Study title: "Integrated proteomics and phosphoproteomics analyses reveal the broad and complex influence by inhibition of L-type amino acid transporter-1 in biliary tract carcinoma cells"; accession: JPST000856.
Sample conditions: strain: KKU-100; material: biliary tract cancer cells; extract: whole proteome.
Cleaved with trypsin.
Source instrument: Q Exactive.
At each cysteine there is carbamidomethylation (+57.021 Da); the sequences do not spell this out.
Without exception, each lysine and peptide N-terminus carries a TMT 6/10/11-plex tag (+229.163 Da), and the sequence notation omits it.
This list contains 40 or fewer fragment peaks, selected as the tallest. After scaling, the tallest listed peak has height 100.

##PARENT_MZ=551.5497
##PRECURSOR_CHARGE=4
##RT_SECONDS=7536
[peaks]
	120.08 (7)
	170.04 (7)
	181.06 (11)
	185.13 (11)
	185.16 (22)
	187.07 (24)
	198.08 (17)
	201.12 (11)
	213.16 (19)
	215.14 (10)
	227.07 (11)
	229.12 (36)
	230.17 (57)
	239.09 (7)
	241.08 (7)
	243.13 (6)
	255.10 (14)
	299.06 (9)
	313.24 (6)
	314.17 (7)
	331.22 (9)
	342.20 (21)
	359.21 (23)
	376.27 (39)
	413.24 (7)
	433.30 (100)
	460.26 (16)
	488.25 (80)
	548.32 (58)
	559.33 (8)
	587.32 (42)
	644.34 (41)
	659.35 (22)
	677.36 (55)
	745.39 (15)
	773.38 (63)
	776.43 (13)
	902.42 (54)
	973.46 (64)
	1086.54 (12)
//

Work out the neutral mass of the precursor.
Applying (m/z − 1.00728) × 4 yields 2202.170 Da.

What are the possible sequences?
1. EEVGEEAIVELVEN(+0.98)GK [99%]

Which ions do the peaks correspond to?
{"433.30": "y2", "488.25": "b2", "973.46": "b7", "773.38": "b5", "548.32": "y3", "230.17": "intact tag", "677.36": "y4", "902.42": "b6", "587.32": "b3", "644.34": "b4", "376.27": "y1", "229.12": "internal-EV", "187.07": "internal-GE", "359.21": "b1", "659.35": "y4-H2O", "185.16": "internal-IV-CO", "342.20": "internal-IVE", "213.16": "internal-IV", "460.26": "a2", "745.39": "a5", "776.43": "y5", "1086.54": "b8", "185.13": "internal-AI", "201.12": "internal-EV-CO", "215.14": "internal-EL-CO", "331.22": "a1", "413.24": "internal-EAIV", "314.17": "internal-EAI", "243.13": "internal-EL"}

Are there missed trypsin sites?
No missed sites.